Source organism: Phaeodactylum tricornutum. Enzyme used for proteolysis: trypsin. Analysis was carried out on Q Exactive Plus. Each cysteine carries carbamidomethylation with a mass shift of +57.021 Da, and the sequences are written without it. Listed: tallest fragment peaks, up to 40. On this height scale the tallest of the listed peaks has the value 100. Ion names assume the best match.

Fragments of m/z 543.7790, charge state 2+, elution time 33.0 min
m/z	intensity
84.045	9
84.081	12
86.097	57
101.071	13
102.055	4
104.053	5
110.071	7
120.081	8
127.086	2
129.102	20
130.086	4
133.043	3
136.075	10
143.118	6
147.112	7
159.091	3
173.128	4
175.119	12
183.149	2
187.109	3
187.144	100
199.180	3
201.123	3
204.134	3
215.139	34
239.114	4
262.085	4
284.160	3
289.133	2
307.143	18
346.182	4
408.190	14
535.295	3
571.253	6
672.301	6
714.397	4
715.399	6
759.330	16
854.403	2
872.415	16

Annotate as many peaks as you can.
m/z 147.112: y1
m/z 307.143: y2
m/z 408.190: y3
m/z 571.253: y4
m/z 672.301: y5
m/z 759.330: y6
m/z 872.415: y7
m/z 215.139: b2
m/z 129.102: y1-H2O
m/z 130.086: y1-NH3
m/z 289.133: y2-H2O
m/z 854.403: y7-H2O
m/z 187.144: a2
m/z 173.128: int. LS-CO
m/z 201.123: int. LS
m/z 262.085: int. TC
m/z 84.081: imm K-NH3
m/z 86.097: imm L/I
m/z 133.043: imm C(cam)
m/z 136.075: imm Y

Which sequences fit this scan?
1) TLLSTYTCK (prob. 0.99)